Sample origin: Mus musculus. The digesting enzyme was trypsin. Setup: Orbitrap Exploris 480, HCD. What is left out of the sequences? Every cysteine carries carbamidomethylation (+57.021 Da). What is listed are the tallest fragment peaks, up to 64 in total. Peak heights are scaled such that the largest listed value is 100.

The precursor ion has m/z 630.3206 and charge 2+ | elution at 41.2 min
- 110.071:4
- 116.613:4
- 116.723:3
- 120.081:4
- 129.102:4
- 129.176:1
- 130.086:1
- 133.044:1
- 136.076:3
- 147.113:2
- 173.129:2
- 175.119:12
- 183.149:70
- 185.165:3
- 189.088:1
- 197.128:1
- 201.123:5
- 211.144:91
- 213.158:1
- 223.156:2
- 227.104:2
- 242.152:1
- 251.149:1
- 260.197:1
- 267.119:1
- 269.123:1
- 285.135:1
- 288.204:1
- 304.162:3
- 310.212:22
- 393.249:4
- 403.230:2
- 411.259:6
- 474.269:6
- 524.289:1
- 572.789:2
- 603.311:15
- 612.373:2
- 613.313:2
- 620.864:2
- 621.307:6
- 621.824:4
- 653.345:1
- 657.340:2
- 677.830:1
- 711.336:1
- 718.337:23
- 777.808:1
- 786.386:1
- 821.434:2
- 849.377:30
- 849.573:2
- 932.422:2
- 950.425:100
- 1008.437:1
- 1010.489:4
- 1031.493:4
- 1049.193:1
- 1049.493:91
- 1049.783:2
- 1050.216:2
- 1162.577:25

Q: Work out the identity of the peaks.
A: y1 = 175.12; y2 = 304.16; y3 = 403.23; y4 = 474.27; y5 = 603.31; y6 = 718.34; y7 = 849.38; y8 = 950.43; y9 = 1049.49; y10 = 1162.58; b2 = 211.14; b3 = 310.21; b4 = 411.26; y8-H2O = 932.42; y9-H2O = 1031.49; y10-H2O++ = 572.79; b4-H2O = 393.25; b5-H2O = 524.29; a2 = 183.15; int VT-CO = 173.13; int LV-CO = 185.17; int VT = 201.12; int LV = 213.16

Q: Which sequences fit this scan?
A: PLVTMDEAVER (secure, 99%)

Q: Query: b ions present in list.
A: b2, b3 and b4.

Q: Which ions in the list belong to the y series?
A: y1, y2, y3, y4, y5, y6, y7, y8, y9 and y10.